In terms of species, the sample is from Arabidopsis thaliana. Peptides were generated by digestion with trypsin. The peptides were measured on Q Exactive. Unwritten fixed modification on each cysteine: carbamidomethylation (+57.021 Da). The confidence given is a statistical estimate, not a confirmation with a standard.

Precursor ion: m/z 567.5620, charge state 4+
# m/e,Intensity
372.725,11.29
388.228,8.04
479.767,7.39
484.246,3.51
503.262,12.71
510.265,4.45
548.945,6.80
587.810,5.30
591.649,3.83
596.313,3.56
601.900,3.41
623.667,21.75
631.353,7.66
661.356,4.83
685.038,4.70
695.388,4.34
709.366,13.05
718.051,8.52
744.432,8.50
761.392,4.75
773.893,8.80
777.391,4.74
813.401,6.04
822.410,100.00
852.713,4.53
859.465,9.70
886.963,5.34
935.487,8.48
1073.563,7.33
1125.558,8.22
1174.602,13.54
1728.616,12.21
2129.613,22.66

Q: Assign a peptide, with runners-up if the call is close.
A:
1. LTAIPKPEGSVTDVDLKDVNR 99%

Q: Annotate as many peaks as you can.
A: 372.725 y6++, 388.228 y3, 479.767 y8++, 503.262 y4, 587.810 y10++, 623.667 y17+++, 631.353 y5, 661.356 y18+++, 685.038 y19+++, 709.366 y13++, 744.432 y6, 773.893 y14++, 813.401 y15-H2O++, 822.410 y15++, 859.465 y7, 1073.563 y9, 1174.602 y10

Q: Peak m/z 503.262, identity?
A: The ion at m/z 503.262 is y4, corresponding to the last 4 residues (DVNR), charge 1+.

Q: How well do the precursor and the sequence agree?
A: A theoretical m/z of 567.5615 puts the error at +0.9 ppm.

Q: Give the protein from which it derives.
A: Probable desiccation-related protein LEA14 (LEA14, O03983), residues 16 to 36.

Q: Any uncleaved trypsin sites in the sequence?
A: 1, namely after K17.